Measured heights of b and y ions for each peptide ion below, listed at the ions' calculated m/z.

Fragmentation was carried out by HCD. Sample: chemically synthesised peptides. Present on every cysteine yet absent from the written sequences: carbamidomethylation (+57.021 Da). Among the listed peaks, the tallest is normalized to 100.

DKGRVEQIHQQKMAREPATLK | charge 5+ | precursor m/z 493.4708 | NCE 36
147.113 -> 100 y1
229.130 -> 5 b4 2+
244.129 -> 5 b2
260.197 -> 18 y2
265.171 -> 3 y5 2+
343.185 -> 4 b6 2+
355.193 -> 6 b9 3+
361.245 -> 6 y3
397.879 -> 7 b10 3+
407.214 -> 12 b7 2+
432.282 -> 2 y4
440.565 -> 3 b11 3+
443.261 -> 7 y8 2+
457.252 -> 4 b4
463.756 -> 6 b8 2+
467.594 -> 4 y12 3+
483.264 -> 14 b12 3+
508.781 -> 22 y9 2+
513.280 -> 15 y13 3+
526.944 -> 2 b13 3+
529.334 -> 9 y5
532.286 -> 29 b9 2+
550.975 -> 4 y14 3+
556.320 -> 69 b5
572.829 -> 15 y10 2+
596.315 -> 12 b10 2+
602.657 -> 2 b15 3+
636.676 -> 4 y16 3+
636.858 -> 9 y11 2+
645.671 -> 7 b16 3+
660.344 -> 6 b11 2+
669.698 -> 2 y17 3+
678.022 -> 6 b17 3+
685.363 -> 7 b6
700.888 -> 7 y12 2+
701.701 -> 21 b18 3+
724.392 -> 7 b12 2+
735.383 -> 17 b19 3+
769.417 -> 4 y13 2+
813.421 -> 6 b7
926.505 -> 6 b8
1016.556 -> 2 y9
1052.047 -> 1 b18 2+
1063.564 -> 2 b9

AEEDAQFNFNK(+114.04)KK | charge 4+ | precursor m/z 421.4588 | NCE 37
147.113 -> 39 y1
201.087 -> 100 b2
275.208 -> 22 y2
316.198 -> 6 y4 2+
330.130 -> 19 b3
347.194 -> 4 y7 3+
389.732 -> 28 y5 2+
445.157 -> 36 b4
446.754 -> 27 y6 2+
516.194 -> 13 b5
517.346 -> 31 y3
520.288 -> 16 y7 2+
631.389 -> 39 y4
778.457 -> 35 y5
892.500 -> 12 y6

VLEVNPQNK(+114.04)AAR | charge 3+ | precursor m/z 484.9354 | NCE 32
175.119 -> 8 y1
213.160 -> 22 b2
246.156 -> 8 y2
317.193 -> 16 y3
337.191 -> 1 y5 2+
342.202 -> 11 b3
401.220 -> 2 y6 2+
449.746 -> 100 y7 2+
506.768 -> 20 y8 2+
555.314 -> 4 b5
556.302 -> 3 y9 2+
559.331 -> 10 y4
620.823 -> 3 y10 2+
673.374 -> 33 y5
677.365 -> 3 y11 2+
801.433 -> 12 y6
898.485 -> 87 y7
1012.528 -> 23 y8
1111.597 -> 5 y9

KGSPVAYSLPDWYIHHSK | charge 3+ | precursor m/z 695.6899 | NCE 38
137.081 -> 6 b3 2+
147.113 -> 23 y1
186.124 -> 14 b2
234.145 -> 32 y2
273.156 -> 20 b3
370.208 -> 5 b4
371.204 -> 100 y3
469.277 -> 32 b5
485.748 -> 7 y7 2+
508.263 -> 85 y4
540.314 -> 100 b6
591.788 -> 19 y9 2+
621.347 -> 45 y5
648.330 -> 6 y10 2+
703.377 -> 53 b7
784.410 -> 79 y6
790.409 -> 53 b8
903.493 -> 31 b9
970.489 -> 37 y7
1085.516 -> 19 y8
1115.573 -> 27 b11
1182.569 -> 44 y9

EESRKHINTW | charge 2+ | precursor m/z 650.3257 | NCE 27
306.145 -> 33 y2
497.757 -> 33 b8 2+
521.283 -> 33 y8 2+
548.281 -> 100 b9 2+
630.321 -> 33 b5
670.331 -> 33 y5
767.379 -> 33 b6
880.464 -> 50 b7
994.506 -> 17 b8

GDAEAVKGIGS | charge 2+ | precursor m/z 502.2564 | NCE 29
106.050 -> 19 y1
163.071 -> 48 y2
173.056 -> 26 b2
244.093 -> 41 b3
373.135 -> 18 b4
416.232 -> 9 y9 2+
444.173 -> 14 b5
461.272 -> 51 y5
543.241 -> 8 b6
560.340 -> 54 y6
631.377 -> 100 y7
728.357 -> 14 b8
760.420 -> 37 y8
831.457 -> 14 y9
841.441 -> 30 b9

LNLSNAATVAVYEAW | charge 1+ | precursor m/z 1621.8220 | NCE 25
613.330 -> 12 b6
684.367 -> 37 b7
785.415 -> 26 b8
837.414 -> 9 y7
884.484 -> 67 b9
955.521 -> 88 b10
1054.589 -> 100 b11
1217.652 -> 27 b12
1346.695 -> 36 b13
1417.732 -> 30 b14

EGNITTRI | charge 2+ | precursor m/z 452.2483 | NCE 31
132.102 -> 2 y1
187.071 -> 3 b2
288.203 -> 5 y2
301.114 -> 11 b3
389.251 -> 32 y3
490.298 -> 100 y4
603.382 -> 17 y5
717.425 -> 7 y6
774.447 -> 8 y7

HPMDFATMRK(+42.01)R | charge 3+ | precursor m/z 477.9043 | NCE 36
175.119 -> 19 y1
235.119 -> 18 b2
345.224 -> 7 y2
402.729 -> 2 y6 2+
476.263 -> 71 y7 2+
533.777 -> 21 y8 2+
599.297 -> 39 y9 2+
647.823 -> 100 y10 2+
733.414 -> 2 y5
804.451 -> 2 y6

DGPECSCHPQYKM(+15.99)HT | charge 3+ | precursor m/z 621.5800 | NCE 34
120.066 -> 8 y1
129.066 -> 1 y2 2+
173.056 -> 23 b2
257.124 -> 41 y2
270.108 -> 25 b3
399.151 -> 13 b4
404.160 -> 14 y3
412.192 -> 1 y6 2+
460.718 -> 54 y7 2+
529.248 -> 14 y8 2+
532.255 -> 7 y4
559.182 -> 1 b5
609.263 -> 14 y9 2+
646.214 -> 4 b6
652.779 -> 55 y10 2+
695.318 -> 11 y5
732.794 -> 100 y11 2+
797.316 -> 51 y12 2+
823.377 -> 8 y6
845.842 -> 17 y13 2+
920.429 -> 35 y7

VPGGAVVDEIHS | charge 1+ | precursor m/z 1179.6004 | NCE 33
197.128 -> 4 b2
243.109 -> 58 y2
254.150 -> 3 b3
311.171 -> 4 b4
356.193 -> 10 y3
382.208 -> 100 b5
481.277 -> 78 b6
485.235 -> 9 y4
580.345 -> 20 b7
600.262 -> 22 y5
695.372 -> 23 b8
699.331 -> 15 y6
798.399 -> 4 y7
824.415 -> 41 b9
869.436 -> 2 y8
926.458 -> 4 y9
937.499 -> 15 b10
983.479 -> 13 y10
1074.558 -> 13 b11
1080.532 -> 18 y11

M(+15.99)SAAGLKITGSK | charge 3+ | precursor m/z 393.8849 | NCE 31
147.113 -> 49 y1
196.611 -> 2 y4 2+
234.145 -> 21 y2
235.075 -> 9 b2
253.153 -> 4 y5 2+
291.166 -> 37 y3
306.112 -> 4 b3
317.200 -> 17 y6 2+
373.742 -> 10 y7 2+
377.149 -> 1 b4
392.214 -> 90 y4
402.253 -> 70 y8 2+
434.170 -> 2 b5
437.771 -> 100 y9 2+
473.290 -> 28 y10 2+
505.298 -> 73 y5
516.806 -> 21 y11 2+
547.254 -> 2 b6
633.393 -> 38 y6
746.477 -> 6 y7
803.499 -> 18 y8
874.536 -> 8 y9